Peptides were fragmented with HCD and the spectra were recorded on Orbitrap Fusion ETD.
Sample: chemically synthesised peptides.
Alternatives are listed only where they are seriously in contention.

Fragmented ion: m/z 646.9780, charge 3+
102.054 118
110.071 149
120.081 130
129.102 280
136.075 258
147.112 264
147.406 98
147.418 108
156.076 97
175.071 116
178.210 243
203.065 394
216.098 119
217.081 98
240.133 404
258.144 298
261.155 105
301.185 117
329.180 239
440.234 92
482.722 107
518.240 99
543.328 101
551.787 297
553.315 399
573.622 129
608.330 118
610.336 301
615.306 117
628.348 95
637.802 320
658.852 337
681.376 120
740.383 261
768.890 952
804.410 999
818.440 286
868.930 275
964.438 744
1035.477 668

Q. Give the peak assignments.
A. y14++ = 804.410 | y13++ = 768.890 | b2 = 203.065 | y11++ = 658.852 | y5 = 610.336 | y9++ = 551.787 | y7 = 818.440 | y15++ = 868.930 | y12++ = 740.383 | imm(Y) = 136.075 | imm(H) = 110.071 | imm(F) = 120.081 | y6 = 681.376 | y10++ = 608.330 | imm(E) = 102.054 | a2 = 175.071 | int(IF) = 261.155

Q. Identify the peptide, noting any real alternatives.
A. SDEAGYTIFHHAALHNR
Estimated probability: 99%

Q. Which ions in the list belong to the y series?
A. y5, y6, y7, y9, y10, y11, y12, y13, y14 and y15.